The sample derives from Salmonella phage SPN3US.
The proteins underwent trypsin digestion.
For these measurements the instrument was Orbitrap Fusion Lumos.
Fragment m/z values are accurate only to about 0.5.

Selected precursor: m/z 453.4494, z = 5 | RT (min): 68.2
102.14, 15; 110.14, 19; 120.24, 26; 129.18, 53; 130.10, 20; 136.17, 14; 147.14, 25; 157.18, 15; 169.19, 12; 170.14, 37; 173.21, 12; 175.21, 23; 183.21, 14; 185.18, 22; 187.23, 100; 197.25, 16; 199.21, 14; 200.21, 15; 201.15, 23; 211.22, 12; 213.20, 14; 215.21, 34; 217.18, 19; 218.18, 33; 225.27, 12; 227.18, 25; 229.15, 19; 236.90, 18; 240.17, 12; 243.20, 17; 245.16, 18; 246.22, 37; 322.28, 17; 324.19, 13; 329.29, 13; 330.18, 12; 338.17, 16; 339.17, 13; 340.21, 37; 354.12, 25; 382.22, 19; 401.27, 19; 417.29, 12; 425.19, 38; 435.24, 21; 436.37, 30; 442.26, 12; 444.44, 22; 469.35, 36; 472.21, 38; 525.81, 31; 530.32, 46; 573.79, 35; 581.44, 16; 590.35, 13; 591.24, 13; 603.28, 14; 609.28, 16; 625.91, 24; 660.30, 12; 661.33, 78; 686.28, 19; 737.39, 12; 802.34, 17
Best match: TLDEAKLEIAELAEKHPEVK (near certain, 99%)
Precursor error: -0.0 ppm
Share of listed intensity explained: 34%
Bonds covered: 11 of 19
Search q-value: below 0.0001
Peaks accounted for:
102.14, 15 <?>; 110.14, 19 <H immonium>; 120.24, 26 <?>; 129.18, 53 <y1-H2O>; 130.10, 20 <?>; 136.17, 14 <?>; 147.14, 25 <y1>; 157.18, 15 <?>; 169.19, 12 <?>; 170.14, 37 <?>; 173.21, 12 <?>; 175.21, 23 <?>; 183.21, 14 <?>; 185.18, 22 <?>; 187.23, 100 <a2>; 197.25, 16 <?>; 199.21, 14 <?>; 200.21, 15 <?>; 201.15, 23 <?>; 211.22, 12 <?>; 213.20, 14 <?>; 215.21, 34 <b2>; 217.18, 19 <?>; 218.18, 33 <?>; 225.27, 12 <?>; 227.18, 25 <?>; 229.15, 19 <y2-NH3>; 236.90, 18 <?>; 240.17, 12 <?>; 243.20, 17 <?>; 245.16, 18 <?>; 246.22, 37 <y2>; 322.28, 17 <?>; 324.19, 13 <?>; 329.29, 13 <?>; 330.18, 12 <?>; 338.17, 16 <?>; 339.17, 13 <?>; 340.21, 37 <?>; 354.12, 25 <?>; 382.22, 19 <?>; 401.27, 19 <?>; 417.29, 12 <?>; 425.19, 38 <?>; 435.24, 21 <?>; 436.37, 30 <?>; 442.26, 12 <?>; 444.44, 22 <?>; 469.35, 36 <y8(2+)>; 472.21, 38 <y4>; 525.81, 31 <y9(2+)>; 530.32, 46 <b5>; 573.79, 35 <?>; 581.44, 16 <?>; 590.35, 13 <y10(2+)>; 591.24, 13 <?>; 603.28, 14 <?>; 609.28, 16 <y5>; 625.91, 24 <y11(2+)>; 660.30, 12 <?>; 661.33, 78 <?>; 686.28, 19 <?>; 737.39, 12 <y6>; 802.34, 17 <?>